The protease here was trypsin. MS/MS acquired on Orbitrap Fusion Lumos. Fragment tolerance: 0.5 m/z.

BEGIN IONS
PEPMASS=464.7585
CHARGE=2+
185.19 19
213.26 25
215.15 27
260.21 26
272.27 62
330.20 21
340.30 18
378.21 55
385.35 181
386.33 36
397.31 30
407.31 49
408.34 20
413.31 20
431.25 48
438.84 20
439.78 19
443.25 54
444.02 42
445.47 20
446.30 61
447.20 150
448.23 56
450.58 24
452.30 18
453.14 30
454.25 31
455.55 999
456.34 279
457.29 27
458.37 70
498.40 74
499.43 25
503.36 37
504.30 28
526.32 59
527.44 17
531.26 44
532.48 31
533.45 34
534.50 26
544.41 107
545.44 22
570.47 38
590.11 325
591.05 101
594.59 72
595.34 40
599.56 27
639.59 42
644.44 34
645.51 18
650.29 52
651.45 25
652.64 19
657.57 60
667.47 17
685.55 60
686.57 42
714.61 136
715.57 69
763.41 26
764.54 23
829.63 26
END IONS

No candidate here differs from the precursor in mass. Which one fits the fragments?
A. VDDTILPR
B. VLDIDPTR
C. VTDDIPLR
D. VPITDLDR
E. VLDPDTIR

Pick A, VDDTILPR. The number of matched b and y ions is 11 for A, 2 for B, 5 for C, 3 for D and 3 for E.

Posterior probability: 0.99
Assigned peaks:
272.27  y2 +PR
385.35  y3 +L
498.40  y4 +I
599.56  y5 +T
714.61  y6 +D
215.15  b2 +VD
330.20  b3 +D
431.25  b4 +T
544.41  b5 +I
657.57  b6 +L
526.32  b5-H2O
455.55  prec-H2O^2
386.33  y3 M+1
499.43  y4 M+1
527.44  b5-H2O M+1
545.44  b5 M+1
715.57  y6 M+1